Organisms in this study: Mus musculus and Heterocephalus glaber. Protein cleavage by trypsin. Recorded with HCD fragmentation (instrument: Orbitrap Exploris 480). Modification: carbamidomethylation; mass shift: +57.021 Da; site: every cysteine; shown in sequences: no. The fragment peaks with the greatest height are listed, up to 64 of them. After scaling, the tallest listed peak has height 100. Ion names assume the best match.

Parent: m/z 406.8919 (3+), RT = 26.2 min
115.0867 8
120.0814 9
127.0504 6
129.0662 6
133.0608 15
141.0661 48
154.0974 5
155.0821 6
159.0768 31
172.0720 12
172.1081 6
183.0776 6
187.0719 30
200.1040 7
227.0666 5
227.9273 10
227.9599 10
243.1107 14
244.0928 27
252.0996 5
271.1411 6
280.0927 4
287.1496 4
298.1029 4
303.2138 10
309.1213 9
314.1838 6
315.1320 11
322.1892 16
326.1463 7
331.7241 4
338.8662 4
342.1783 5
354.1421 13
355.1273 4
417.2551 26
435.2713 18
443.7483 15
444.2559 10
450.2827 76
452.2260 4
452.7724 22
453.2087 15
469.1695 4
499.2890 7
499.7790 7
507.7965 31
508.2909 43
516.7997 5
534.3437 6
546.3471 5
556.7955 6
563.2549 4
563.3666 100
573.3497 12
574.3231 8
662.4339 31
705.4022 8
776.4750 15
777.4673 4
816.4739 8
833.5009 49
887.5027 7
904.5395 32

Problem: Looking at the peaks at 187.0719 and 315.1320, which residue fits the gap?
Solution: Gap 128.0601: glutamine (Q), residue mass 128.0586.

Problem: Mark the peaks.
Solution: 303.2138 y2, 450.2827 y3, 563.3666 y4, 662.4339 y5, 331.7241 y5^2, 776.4750 y6, 833.5009 y7, 417.2551 y7^2, 904.5395 y8, 452.7724 y8^2, 516.7997 y9^2, 574.3231 y10^2, 187.0719 b2, 315.1320 b3, 546.3471 y4-NH3, 816.4739 y7-NH3, 887.5027 y8-NH3, 444.2559 y8-NH3^2, 508.2909 y9-NH3^2, 298.1029 b3-NH3, 159.0768 a2, 129.0662 int(AG), 172.0720 int(GN), 172.1081 int(QA-CO), 200.1040 int(QA), 243.1107 int(AGN), 244.0928 int(DQ), 271.1411 int(GNV), 342.1783 int(AGNV), 120.0814 immonium F

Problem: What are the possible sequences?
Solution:
1. ADQAGNVIFRK (99%)

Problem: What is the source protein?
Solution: Succinyl-CoA:3-ketoacid-coenzyme A transferase (GW7_19761, G5C4R0, Heterocephalus glaber), residues 237 to 247; number of other genes with the same peptide: 1.

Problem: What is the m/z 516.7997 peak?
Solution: The ion observed at m/z 516.7997 is y9^2. It represents the last 9 residues (QAGNVIFRK), charge 2+.

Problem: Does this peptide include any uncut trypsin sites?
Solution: 1; cleavage was missed after R10.

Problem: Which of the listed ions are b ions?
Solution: b2 and b3.